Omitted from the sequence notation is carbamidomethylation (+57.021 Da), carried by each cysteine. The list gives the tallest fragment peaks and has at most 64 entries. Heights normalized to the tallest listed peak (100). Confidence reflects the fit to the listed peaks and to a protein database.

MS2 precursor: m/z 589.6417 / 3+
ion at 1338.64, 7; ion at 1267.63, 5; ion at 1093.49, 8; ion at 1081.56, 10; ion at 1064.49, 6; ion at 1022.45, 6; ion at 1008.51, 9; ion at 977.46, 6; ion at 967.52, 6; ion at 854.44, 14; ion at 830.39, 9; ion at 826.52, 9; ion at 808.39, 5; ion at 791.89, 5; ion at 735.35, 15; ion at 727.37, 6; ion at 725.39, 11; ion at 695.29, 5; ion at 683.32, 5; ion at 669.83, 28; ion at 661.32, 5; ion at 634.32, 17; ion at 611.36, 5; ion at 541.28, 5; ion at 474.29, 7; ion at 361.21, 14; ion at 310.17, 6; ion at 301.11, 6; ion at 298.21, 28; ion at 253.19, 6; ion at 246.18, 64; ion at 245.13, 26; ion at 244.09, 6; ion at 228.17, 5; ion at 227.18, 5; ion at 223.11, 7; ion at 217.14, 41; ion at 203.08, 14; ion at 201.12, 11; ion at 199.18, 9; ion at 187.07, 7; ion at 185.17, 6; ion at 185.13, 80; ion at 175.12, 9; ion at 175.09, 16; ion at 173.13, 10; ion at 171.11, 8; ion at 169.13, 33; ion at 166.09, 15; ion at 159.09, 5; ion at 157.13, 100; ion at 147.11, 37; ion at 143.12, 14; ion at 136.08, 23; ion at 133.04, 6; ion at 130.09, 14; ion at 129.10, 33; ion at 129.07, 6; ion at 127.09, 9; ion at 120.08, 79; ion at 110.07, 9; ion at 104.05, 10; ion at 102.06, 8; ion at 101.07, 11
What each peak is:
101.07	AG-CO internal
102.06	immonium E
104.05	immonium M
110.07	immonium H
129.07	AG internal
129.10	y1-H2O
130.09	y1-NH3
147.11	y1
157.13	a2
175.09	MA-CO internal
185.13	b2
187.07	GE internal
199.18	LL-CO internal
203.08	MA internal
217.14	LM-CO internal
227.18	LL internal
228.17	y2-H2O
244.09	EN internal
245.13	LM internal
246.18	y2
298.21	b3
301.11	GEN internal
361.21	y3
474.29	y4
541.28	y9(2+)
634.32	y11(2+)
661.32	y12-NH3(2+)
669.83	y12(2+)
725.39	y6
735.35	y13(2+)
791.89	y14(2+)
854.44	y7
967.52	y8
1081.56	y9
1267.63	y11
Possible sequences:
- ALLMAGENLENHIDVK | 99%
Mods: none
Chemical formula: C76H127N21O25S
Calculated mass: 1765.9033 Da
Matched intensity: 67%
Bonds covered: 12 of 15
Neutral mass: 1765.903 Da
Residues whose order the peaks leave open: A1-L2, G6-E7, N11-H12

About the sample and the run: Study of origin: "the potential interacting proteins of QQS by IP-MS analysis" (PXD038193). Sample origin: Arabidopsis thaliana. Experimental condition: material: anthers; time: flower stage 12-15; genotype: wild type; extract: anti-FLAG immunoprecipitation. Peptides were generated by digestion with trypsin. Fragmentation was carried out by HCD, with LTQ as the instrument.